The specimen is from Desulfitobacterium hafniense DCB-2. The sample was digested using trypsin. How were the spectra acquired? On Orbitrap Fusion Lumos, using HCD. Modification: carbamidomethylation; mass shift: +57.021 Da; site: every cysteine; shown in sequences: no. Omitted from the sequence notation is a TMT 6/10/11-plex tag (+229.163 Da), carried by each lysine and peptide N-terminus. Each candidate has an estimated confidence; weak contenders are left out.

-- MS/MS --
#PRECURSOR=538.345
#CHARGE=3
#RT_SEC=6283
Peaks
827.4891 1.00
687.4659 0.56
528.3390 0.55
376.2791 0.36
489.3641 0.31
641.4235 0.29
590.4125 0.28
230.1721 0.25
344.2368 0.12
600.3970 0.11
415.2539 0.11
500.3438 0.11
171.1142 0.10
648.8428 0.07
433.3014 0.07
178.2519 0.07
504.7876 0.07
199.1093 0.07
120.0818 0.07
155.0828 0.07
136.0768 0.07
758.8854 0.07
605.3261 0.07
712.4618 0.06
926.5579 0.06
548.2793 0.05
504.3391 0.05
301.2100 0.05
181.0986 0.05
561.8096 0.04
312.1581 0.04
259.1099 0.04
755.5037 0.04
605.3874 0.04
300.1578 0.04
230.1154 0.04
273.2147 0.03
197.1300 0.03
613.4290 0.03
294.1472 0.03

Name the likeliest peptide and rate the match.
AGGLLADVPTLK
How sure: secure

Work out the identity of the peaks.
171.1142 (internal GL), 181.0986 (internal PT-18), 197.1300 (internal VP), 199.1093 (internal PT), 230.1721 (whole tag), 273.2147 (a(1)), 300.1578 (internal LAD), 301.2100 (b(1)), 312.1581 (internal DVP), 344.2368 (y(4)(2+)), 376.2791 (y(1)), 415.2539 (b(3)), 489.3641 (y(2)), 500.3438 (a(4)), 528.3390 (b(4)), 590.4125 (y(3)), 613.4290 (a(5)), 641.4235 (b(5)), 687.4659 (y(4)), 712.4618 (b(6)), 827.4891 (b(7)), 926.5579 (b(8))

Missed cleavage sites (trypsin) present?
The peptide contains none.

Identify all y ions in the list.
y1, y2, y3 and y4.

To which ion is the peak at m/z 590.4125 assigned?
m/z 590.4125 is labelled y(3), which refers to the last 3 residues (TLK), charge 1+.

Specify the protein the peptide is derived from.
Tricarboxylic transport membrane protein (Dhaf_1971, B8FR96), residues 246 to 257.